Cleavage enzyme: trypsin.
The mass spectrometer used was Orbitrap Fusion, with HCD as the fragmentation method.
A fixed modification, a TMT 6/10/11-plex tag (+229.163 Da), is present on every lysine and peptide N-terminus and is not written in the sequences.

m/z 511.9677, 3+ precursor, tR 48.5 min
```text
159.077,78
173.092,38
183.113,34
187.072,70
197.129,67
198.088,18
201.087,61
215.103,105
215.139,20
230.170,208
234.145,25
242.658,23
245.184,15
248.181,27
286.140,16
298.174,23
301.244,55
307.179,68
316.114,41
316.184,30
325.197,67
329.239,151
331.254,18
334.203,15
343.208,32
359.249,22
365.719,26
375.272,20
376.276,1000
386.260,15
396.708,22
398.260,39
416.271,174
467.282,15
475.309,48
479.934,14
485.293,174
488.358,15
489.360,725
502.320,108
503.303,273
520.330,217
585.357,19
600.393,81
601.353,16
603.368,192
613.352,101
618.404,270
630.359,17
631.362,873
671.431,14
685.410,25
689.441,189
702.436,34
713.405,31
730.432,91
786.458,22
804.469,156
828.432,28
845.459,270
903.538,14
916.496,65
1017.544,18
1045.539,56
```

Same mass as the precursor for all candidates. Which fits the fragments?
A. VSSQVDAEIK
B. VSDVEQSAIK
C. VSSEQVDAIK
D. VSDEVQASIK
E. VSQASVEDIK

A, namely VSSQVDAEIK.

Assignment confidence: secure
Fragment assignments: 376.276 y1, 631.362 b4, 489.360 y2, 503.303 b3, 845.459 b6, 618.404 y3, 230.170 intact tag, 603.368 a4, 689.441 y4, 416.271 b2, 485.293 b3-H2O, 804.469 y5, 329.239 b1, 215.103 int(VD), 613.352 b4-H2O, 730.432 b5, 600.393 y3-H2O, 159.077 int(DA-CO), 187.072 int(DA), 916.496 b7, 201.087 int(AE), 1045.539 b8, 301.244 a1, 475.309 a3, 316.114 int(DAE), 398.260 b2-H2O, 173.092 int(AE-CO), 702.436 a5, 713.405 b5-NH3, 828.432 b6-NH3, 786.458 y5-H2O, 359.249 y1-NH3, 1017.544 a8, 286.140 int(VDA), 245.184 y2++, 903.538 y6, 671.431 y4-H2O